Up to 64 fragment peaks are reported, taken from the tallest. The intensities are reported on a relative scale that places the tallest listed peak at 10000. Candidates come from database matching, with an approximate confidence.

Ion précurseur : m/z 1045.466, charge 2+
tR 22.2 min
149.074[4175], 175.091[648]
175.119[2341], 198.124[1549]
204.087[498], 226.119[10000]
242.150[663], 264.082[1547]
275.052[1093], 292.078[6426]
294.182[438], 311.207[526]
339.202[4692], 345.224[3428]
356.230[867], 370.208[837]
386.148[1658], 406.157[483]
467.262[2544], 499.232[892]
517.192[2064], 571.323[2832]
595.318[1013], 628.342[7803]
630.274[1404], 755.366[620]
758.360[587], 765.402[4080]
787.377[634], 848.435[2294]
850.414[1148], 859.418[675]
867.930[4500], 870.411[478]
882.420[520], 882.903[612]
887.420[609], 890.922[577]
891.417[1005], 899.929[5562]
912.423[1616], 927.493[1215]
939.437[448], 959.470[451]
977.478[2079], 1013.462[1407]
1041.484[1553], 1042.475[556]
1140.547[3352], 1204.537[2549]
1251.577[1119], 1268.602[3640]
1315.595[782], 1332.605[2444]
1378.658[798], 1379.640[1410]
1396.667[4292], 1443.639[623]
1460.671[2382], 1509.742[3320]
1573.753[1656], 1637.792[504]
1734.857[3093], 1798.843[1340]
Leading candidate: MC[Carbamidomethyl]PQLQQYEM[Oxidation]HGPEGLR
How sure: 99%
Could also be: n/a
Intensity explained: 84% | Protein: Alpha-2-macroglobulin (A2M, P01023) | Position in protein: 688-704 | Measured neutral mass: 2088.917 Da | Residues whose order the peaks leave open: M1-C2, P3-Q4, P13-E14, G15-L16
Ion assignments: 226.12 internal-PQ | 628.34 y6 | 292.08 b2 | 899.93 y15++ | 339.20 internal-PQL | 867.93 y15-CH4SO++ | 1396.67 y12-CH4SO | 765.40 y7 | 1268.60 y11-CH4SO | 345.22 y3 | 1140.55 y10-CH4SO | 1509.74 y13-CH4SO | 1734.86 y15-CH4SO | 571.32 y5 | 1204.54 y10 | 467.26 internal-PQLQ | 1332.61 y11 | 1460.67 y12 | 175.12 y1 | 848.44 y8-CH4SO | 977.48 y9-CH4SO | 517.19 b4 | 386.15 internal-C[Carbamidomethyl]PQ | 1573.75 y13 | 912.42 y8 | 1041.48 y9 | 198.12 internal-PQ-CO | 264.08 a2 | 1013.46 prec-CH4SO++ | 630.27 b5 | 1798.84 y15 | 595.32 internal-PQLQQ | 891.42 y15-NH3++ | 499.23 internal-C[Carbamidomethyl]PQL | 370.21 internal-QLQ | 1315.60 y11-NH3 | 242.15 internal-QL | 787.38 y13++ | 1443.64 y12-NH3 | 890.92 y15-H2O++

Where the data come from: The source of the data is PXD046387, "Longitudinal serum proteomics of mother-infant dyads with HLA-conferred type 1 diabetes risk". The sample was prepared from Homo sapiens. Recorded for this sample: material: serum; clinical group: HLA-conferred type 1 diabetes risk; time: time of delivery. Digestion was done with trypsin. Tandem mass spectra were obtained on Q Exactive HF by means of HCD fragmentation.